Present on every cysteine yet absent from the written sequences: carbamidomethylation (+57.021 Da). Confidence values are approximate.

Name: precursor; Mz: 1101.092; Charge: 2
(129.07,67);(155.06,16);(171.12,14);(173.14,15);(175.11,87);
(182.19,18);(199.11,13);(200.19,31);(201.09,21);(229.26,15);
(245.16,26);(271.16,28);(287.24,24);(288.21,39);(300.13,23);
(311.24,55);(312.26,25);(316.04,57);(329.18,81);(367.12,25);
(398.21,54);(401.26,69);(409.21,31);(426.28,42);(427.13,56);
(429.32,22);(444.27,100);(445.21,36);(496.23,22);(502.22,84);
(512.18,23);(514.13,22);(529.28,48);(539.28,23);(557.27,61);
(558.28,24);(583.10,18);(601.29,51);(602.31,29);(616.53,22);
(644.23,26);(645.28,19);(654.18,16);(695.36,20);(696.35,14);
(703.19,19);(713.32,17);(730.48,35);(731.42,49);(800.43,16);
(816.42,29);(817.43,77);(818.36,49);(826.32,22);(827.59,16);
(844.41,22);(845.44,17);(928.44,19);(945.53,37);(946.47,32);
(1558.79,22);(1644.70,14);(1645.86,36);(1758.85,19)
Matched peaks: 175.11 [y1], 288.21 [y2], 401.26 [y3], 502.22 [y4], 601.29 [y5], 730.48 [y6], 817.43 [y7], 945.53 [y8], 200.19 [b2], 329.18 [b3], 444.27 [b4], 557.27 [b5], 644.23 [b6], 731.42 [b7], 844.41 [b8], 271.16 [y2-NH3], 800.43 [y7-NH3], 182.19 [b2-H2O], 311.24 [b3-H2O], 426.28 [b4-H2O], 427.13 [b4-NH3], 539.28 [b5-H2O], 713.32 [b7-H2O], 826.32 [b8-H2O], 529.28 [a5], 816.42 [a8], 445.21 [b4 M+1], 558.28 [b5 M+1], 818.36 [y7 M+1]
Possible identities:
  KAEDLSSLNGQLQSEVTLLR (confident)
PTMs: none
Calculated mass: 2200.1699 Da
Intensity explained: 61%
Backbone bonds with an ion: 15 of 19
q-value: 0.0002
Precursor neutral mass: 2200.169 Da
Residues the ladder does not order: K1-A2, N9-L12

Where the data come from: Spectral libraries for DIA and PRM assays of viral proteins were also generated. Protease for the digest: trypsin. MS instrument: Orbitrap Fusion Lumos. MS2 resolution: low (0.5 m/z tolerance).